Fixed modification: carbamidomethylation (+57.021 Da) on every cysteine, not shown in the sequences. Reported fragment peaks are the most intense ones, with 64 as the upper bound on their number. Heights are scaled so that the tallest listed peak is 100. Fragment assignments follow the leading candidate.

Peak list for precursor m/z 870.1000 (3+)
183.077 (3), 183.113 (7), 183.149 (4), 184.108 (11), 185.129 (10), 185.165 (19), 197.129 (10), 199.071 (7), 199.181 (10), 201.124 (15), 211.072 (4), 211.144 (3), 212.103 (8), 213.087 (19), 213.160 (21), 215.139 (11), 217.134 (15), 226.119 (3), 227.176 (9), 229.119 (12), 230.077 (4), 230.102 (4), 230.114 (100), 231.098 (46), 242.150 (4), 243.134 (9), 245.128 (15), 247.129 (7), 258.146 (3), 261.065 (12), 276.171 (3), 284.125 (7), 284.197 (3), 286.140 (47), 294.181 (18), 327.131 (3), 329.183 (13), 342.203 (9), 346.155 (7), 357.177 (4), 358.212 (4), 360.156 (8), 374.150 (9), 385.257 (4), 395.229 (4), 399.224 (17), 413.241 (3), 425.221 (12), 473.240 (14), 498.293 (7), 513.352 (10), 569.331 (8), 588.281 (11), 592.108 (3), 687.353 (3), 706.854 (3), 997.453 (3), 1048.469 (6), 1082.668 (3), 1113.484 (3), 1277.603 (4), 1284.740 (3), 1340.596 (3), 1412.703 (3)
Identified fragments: 294.181 is y2, 425.221 is y3, 588.281 is y4, 687.353 is y5, 997.453 is y7, 1340.596 is y10, 286.140 is b3, 399.224 is b4, 498.293 is b5, 569.331 is b6, 276.171 is y2-H2O, 258.146 is a3
Peptide call: GVEIVAINDPFIDLDYM[+15.9949]VYMFK
Chance of being right: 90%
Modified residues: oxidation on M17; Molecular formula: C122H182N24O35S2; Calculated mass: 2607.2641 Da; Mass error: +5.4 ppm; Explained intensity: 20%; Bond coverage: 10 of 21; Neutral mass: 2607.278 Da; Order not shown by the fragments: G1-E3, I7-I12, D13-D15, Y16-M17, F21-K22

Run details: Cleaved with trypsin. Fragmentation was carried out by HCD, with Q Exactive as the instrument.